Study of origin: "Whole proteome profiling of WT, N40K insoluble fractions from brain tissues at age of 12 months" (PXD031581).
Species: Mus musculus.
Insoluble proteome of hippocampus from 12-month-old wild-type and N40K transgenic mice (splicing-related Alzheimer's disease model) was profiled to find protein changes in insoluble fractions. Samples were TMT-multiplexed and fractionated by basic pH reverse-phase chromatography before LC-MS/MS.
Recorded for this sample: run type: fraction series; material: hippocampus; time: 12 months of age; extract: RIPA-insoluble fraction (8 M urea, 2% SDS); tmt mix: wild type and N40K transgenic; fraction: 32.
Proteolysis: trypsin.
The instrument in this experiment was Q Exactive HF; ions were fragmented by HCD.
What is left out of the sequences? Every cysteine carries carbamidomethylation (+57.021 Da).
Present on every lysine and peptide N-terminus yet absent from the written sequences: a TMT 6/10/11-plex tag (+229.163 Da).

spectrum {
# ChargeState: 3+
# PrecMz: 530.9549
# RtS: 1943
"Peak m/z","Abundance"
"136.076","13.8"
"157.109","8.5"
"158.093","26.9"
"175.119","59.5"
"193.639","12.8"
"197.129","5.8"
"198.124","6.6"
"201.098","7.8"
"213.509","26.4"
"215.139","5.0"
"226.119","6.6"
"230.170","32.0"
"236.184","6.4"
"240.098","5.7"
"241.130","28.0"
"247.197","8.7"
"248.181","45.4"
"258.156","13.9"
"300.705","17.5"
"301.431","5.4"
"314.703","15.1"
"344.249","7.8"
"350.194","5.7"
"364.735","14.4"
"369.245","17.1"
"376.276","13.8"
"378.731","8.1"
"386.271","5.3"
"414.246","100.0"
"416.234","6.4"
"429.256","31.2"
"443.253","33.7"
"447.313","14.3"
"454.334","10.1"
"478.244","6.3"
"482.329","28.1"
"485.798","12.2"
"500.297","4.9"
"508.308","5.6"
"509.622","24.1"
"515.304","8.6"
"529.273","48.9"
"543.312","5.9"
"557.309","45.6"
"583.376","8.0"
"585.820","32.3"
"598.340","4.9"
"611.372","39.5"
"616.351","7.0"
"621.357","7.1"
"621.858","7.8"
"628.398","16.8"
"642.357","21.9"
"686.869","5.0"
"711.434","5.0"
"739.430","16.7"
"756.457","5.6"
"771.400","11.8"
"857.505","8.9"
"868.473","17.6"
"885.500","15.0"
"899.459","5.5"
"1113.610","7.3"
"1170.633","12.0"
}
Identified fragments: 175.119 y1 +R | 478.244 y4 +GVM[Oxidation] | 386.271 b1 +R | 193.639 b1++ | 628.398 b3 +LE | 314.703 b3++ | 756.457 b4 +Q | 378.731 b4++ | 885.500 b5 +E | 443.253 b5++ | 1113.610 b7 +ID | 557.309 b7++ | 1170.633 b8 +G | 585.820 b8++ | 157.109 y1-H2O | 158.093 y1-NH3 | 258.156 y2-CH4SO | 414.246 y4-CH4SO | 529.273 y5-CH4SO | 642.357 y6-CH4SO | 771.400 y7-CH4SO | 899.459 y8-CH4SO | 482.329 b2-NH3 | 611.372 b3-NH3 | 739.430 b4-NH3 | 868.473 b5-NH3 | 857.505 a5 | 509.622 p-CH4SO+++ | 230.170 cleaved tag
Leading candidate: RLEQEIDGVM[Oxidation]R 0.99
Modifications: oxidation on M10
Theoretical neutral mass: 1589.8398 Da
Precursor error: +1.9 ppm
Explained intensity: 63%
Backbone bonds with an ion: 7 of 10
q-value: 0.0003
Source protein: Voltage-dependent calcium channel subunit alpha-2/delta-2 (Cacna2d2, Q6PHS9)
Position in protein: 79-89
Measured neutral mass: 1589.843 Da
Order taken from the database: L2-E3, I6-D7, V9-M10